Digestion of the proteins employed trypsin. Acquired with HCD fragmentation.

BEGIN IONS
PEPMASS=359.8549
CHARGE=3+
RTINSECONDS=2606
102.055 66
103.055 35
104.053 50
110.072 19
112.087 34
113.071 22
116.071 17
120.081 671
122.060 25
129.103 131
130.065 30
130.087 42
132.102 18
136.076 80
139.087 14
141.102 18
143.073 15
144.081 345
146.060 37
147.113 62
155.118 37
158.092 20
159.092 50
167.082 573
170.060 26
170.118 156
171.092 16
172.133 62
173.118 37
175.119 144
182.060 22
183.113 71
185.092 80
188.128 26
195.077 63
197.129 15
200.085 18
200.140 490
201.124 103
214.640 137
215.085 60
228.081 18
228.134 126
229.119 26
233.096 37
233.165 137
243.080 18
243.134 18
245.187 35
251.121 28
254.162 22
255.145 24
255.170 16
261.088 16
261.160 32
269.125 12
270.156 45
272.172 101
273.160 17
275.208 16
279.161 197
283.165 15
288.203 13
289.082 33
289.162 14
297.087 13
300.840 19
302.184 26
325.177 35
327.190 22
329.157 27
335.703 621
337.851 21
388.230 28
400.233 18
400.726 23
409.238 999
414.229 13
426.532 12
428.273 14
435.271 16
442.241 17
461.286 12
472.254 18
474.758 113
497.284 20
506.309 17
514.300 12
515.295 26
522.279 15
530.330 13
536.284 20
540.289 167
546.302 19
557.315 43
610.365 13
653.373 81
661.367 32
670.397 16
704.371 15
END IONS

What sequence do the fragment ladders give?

The precursor ion at m/z 359.8549 carries charge 3+, so its neutral mass is 1076.543 Da.

With water plus a proton (19.018) as the starting point, the y ladder from the C-terminus reads:
y1 175.119: +156.101 = R
y2 272.172: +97.053 = P
y3 428.273: +156.101 = R
y4 557.315: +129.042 = E
y5 670.397: +113.082 = L/I
From the final y ion to the full peptide (MH+): 407.15 = a stretch of undetermined residues

Result: (407.15 Da)LERPR, incomplete where a mass is shown. L is written for L/I.

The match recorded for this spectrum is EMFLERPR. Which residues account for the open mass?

EMF weighs 407.151, for the gap of 407.15.
Total: 1076.544 Da calculated, 1076.543 Da from the precursor.

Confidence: confident, 99%
Ion assignments:
409.238  y6++
120.081  immonium F
335.703  y5++
279.161  y4++
540.289  y4-NH3
175.119  y1
233.165  int(FL-CO)
214.640  y3++
474.758  y7++
272.172  y2
653.373  y5-NH3
102.055  a1
104.053  immonium M
270.156  y4-H2O++
557.315  y4
233.096  a2
112.087  immonium R-NH3
261.160  int(FL)
255.145  y2-NH3
400.726  y6-NH3++
327.190  y5-NH3++
254.162  y2-H2O
158.092  y1-NH3
546.302  int(FLER)
243.080  b2-H2O
243.134  int(LE)
400.233  y6-H2O++
273.160  y6+++
670.397  y5
261.088  b2
428.273  y3